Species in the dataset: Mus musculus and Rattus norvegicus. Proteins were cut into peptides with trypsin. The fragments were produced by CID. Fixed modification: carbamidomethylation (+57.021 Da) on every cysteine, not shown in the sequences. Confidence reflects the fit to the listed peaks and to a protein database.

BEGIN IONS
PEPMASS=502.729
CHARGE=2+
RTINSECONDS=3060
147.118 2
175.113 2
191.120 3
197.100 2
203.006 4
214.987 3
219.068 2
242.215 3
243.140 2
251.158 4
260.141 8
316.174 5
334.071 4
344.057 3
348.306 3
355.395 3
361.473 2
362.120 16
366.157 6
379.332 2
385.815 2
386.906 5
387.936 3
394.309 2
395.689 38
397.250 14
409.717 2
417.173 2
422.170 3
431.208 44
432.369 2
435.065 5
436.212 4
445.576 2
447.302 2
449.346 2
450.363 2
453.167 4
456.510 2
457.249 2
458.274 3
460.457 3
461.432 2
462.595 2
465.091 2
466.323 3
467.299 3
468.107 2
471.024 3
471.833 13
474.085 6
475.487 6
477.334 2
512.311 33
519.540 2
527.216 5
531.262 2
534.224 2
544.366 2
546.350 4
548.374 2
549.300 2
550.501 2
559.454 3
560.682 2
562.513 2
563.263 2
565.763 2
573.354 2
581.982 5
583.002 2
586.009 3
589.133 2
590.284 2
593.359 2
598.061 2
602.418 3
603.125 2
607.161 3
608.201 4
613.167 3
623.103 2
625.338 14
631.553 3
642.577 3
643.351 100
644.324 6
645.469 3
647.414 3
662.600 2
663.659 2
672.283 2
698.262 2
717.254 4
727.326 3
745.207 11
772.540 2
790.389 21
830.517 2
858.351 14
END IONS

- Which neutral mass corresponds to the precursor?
  1003.443 Da, calculated as (m/z − 1.00728) × 2.

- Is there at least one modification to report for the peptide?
  Yes. On the peptide: formylation on the N-terminus.

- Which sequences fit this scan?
  1. (fo)-DAFMDHLK | 85%

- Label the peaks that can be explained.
  y1 (147.118), y3 (397.250), y6 (790.389), y6^2 (395.689), y7^2 (431.208), b5 (608.201), b7 (858.351), y5-18 (625.338)

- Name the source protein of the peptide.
  SRC kinase signaling inhibitor 1 (Srcin1, Q9QWI6, Mus musculus), residues 115 to 122; the same sequence is also encoded elsewhere (other genes: 2).

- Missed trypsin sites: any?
  The peptide contains none.

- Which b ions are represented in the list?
  b5 and b7.